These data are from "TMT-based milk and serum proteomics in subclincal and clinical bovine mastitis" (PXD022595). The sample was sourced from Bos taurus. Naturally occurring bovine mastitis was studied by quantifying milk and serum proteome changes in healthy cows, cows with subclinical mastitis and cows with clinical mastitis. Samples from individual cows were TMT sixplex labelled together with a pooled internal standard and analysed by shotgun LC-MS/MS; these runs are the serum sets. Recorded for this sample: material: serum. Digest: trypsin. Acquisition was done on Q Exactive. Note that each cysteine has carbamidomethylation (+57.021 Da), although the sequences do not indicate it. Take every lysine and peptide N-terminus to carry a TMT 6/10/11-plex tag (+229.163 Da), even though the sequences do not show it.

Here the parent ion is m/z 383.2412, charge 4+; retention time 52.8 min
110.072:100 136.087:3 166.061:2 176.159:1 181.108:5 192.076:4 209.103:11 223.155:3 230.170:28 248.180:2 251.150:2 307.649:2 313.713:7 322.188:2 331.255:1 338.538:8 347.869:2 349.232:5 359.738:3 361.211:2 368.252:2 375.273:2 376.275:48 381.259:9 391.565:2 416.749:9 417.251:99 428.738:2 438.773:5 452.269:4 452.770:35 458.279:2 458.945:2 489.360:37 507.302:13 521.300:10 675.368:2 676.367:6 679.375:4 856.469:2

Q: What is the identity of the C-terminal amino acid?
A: K (lysine).

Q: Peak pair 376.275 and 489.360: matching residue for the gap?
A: The gap comes to 113.085. The residue that fits is leucine or isoleucine (L/I), residue mass 113.084.

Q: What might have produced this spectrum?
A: MKDAHLK, probability 0.99

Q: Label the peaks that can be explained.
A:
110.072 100 immonium H
136.087 3 unassigned
166.061 2 unassigned
176.159 1 unassigned
181.108 5 internal AH-CO
192.076 4 unassigned
209.103 11 internal AH
223.155 3 internal HL-CO
230.170 28 whole tag
248.180 2 unassigned
251.150 2 internal HL
307.649 2 unassigned
313.713 7 y3++
322.188 2 internal AHL
331.255 1 unassigned
338.538 8 unassigned
347.869 2 b5+++
349.232 5 y4++
359.738 3 b2++
361.211 2 b1
368.252 2 unassigned
375.273 2 unassigned
376.275 48 y1
381.259 9 unassigned
391.565 2 unassigned
416.749 9 unassigned
417.251 99 b3++
428.738 2 unassigned
438.773 5 unassigned
452.269 4 unassigned
452.770 35 b4++
458.279 2 unassigned
458.945 2 unassigned
489.360 37 y2
507.302 13 unassigned
521.300 10 b5++
675.368 2 unassigned
676.367 6 unassigned
679.375 4 unassigned
856.469 2 unassigned

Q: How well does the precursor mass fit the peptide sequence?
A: The deviation from the calculated m/z of 383.2415 is -0.7 ppm.

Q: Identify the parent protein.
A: Complement component C9 (C9, Q3MHN2), residues 489 to 495.

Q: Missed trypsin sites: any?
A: Yes: after K2 (1 in all).